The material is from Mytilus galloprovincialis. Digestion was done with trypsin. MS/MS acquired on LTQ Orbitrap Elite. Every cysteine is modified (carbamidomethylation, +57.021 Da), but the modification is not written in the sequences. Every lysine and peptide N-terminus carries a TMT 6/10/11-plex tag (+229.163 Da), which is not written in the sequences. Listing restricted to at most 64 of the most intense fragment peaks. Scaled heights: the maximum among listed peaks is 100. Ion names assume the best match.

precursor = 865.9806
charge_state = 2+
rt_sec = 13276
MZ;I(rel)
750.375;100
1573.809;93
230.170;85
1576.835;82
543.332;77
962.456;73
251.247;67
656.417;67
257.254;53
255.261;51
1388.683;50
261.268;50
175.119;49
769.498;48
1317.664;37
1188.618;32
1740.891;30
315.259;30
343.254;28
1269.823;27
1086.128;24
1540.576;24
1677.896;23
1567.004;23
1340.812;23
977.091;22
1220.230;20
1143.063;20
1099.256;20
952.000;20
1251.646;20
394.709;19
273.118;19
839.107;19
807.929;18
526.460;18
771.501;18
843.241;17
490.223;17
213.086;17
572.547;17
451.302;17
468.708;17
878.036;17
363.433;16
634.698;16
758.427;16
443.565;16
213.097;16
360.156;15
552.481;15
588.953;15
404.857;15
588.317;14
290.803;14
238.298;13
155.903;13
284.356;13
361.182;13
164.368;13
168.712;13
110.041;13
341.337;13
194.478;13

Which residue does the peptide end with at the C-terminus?
It is arginine (R).

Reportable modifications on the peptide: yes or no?
No modifications to list.

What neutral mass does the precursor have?
It is 1729.947 Da, since (m/z − 1.00728) × 2 gives that value.

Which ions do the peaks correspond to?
{"175.119": "y1", "230.170": "cleaved tag", "273.118": "y2-NH3", "315.259": "a1", "343.254": "b1", "360.156": "int(PDF)", "361.182": "y3", "490.223": "y4", "543.332": "b3", "656.417": "b4", "750.375": "y6", "769.498": "b5", "962.456": "y8", "1188.618": "y10", "1317.664": "y11"}

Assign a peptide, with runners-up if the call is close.
IAELIPDFLEADR
Chance of being right: 99%